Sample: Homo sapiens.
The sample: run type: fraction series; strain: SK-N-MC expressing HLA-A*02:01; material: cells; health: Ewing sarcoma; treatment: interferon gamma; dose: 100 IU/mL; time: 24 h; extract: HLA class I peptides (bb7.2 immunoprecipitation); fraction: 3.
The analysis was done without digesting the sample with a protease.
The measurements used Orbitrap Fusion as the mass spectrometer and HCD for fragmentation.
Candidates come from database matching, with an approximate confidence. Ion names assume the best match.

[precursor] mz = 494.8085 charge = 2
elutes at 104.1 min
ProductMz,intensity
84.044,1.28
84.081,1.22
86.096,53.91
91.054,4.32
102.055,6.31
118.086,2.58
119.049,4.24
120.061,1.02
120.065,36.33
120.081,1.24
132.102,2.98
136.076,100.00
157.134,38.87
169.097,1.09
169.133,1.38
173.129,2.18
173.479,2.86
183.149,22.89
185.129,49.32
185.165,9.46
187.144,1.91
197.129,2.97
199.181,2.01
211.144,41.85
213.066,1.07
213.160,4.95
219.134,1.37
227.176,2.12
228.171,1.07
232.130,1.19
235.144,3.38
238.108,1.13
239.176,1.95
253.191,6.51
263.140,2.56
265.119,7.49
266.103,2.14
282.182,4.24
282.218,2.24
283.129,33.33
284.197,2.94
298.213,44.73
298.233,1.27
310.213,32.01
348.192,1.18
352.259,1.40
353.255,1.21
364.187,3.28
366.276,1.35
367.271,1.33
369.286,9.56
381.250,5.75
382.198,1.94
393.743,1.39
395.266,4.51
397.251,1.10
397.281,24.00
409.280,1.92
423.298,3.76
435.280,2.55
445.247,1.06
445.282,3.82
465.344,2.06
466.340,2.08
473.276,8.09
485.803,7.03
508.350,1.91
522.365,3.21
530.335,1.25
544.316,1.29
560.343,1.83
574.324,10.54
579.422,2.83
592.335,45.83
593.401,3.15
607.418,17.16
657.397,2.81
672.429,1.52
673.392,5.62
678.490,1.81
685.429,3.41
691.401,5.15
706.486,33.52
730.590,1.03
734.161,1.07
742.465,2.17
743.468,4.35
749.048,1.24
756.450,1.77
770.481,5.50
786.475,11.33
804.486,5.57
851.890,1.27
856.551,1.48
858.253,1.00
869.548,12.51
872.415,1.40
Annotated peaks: y1 120.065, y2 283.129, y3 382.198, y5 592.335, y6 691.401, y7 804.486, b2 185.129, b3 298.213, b4 397.281, b6 607.418, b7 706.486, b8 869.548, y1-H2O 102.055, y2-H2O 265.119, y3-H2O 364.187, y5-H2O 574.324, y6-H2O 673.392, y7-H2O 786.475, a2 157.134, a4 369.286, a6 579.422, a7 678.490, p-H2O(2+) 485.803, internal-VP-CO 169.133, internal-PL-CO 183.149, internal-LV-CO 185.165, internal-VP 197.129, internal-LL-CO 199.181, internal-PL 211.144, internal-LV 213.160, internal-LL 227.176, internal-VY-CO 235.144, internal-VY 263.140, internal-LVP 310.213, internal-VPLV 409.280, internal-LLVP 423.298, internal-PLVY 473.276, immonium L/I 86.096, immonium Y 136.076
Suggested sequence: ALLVPLVYT (0.99)
Theoretical neutral mass: 987.6005 Da | Explained intensity: 85% | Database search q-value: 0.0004 | Protein: Cytochrome c1, heme protein, mitochondrial (CYC1, P08574) | Position in protein: 297-305 | Precursor neutral mass: 987.602 Da